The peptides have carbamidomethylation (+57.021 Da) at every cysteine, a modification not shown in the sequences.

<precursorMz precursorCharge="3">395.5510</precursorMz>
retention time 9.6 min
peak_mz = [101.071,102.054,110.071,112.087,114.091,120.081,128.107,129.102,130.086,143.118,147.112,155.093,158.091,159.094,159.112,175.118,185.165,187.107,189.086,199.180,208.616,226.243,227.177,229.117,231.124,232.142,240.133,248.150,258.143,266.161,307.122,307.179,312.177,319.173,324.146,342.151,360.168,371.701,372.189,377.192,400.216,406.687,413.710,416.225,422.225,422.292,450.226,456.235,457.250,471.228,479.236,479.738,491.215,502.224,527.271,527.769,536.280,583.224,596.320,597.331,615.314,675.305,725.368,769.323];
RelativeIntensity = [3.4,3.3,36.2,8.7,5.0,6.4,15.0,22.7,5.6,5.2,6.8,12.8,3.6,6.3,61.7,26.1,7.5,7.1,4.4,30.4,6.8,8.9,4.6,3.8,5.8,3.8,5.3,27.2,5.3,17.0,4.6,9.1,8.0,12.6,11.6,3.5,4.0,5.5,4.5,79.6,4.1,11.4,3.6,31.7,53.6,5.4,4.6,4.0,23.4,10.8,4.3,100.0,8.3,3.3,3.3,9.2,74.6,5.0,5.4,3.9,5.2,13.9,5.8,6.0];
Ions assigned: {"imm. E": 102.054, "imm. R-NH3": 112.087, "y1-NH3": 158.091, "y1": 175.118, "a2": 199.180, "b2": 227.177, "internal LD": 229.117, "y5++": 307.179, "y6++": 371.701, "y7-NH3++": 413.710, "y7++": 422.225, "y4": 457.250, "y8-NH3++": 471.228, "y8++": 479.738, "internal DTER": 502.224, "y9-H2O++": 527.271, "y9-NH3++": 527.769, "y9++": 536.280, "y5-NH3": 596.320, "y6-NH3": 725.368}
Suggested sequence: LLDTERPANR - 99%
Mass error: +0.2 ppm | Matched intensity: 43% | Bonds covered: 7 of 9 | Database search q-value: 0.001 | Neutral mass: 1183.631 Da | Order not shown by the fragments: P7-N9
Likely also present: SVWHGSDPSGR (3+), giving b2 187.107, y2 232.142, y3 319.173, y4 416.225, y7 675.305, b7 769.323

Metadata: Protease for the digest: trypsin. MS/MS acquired on Orbitrap Exploris 480.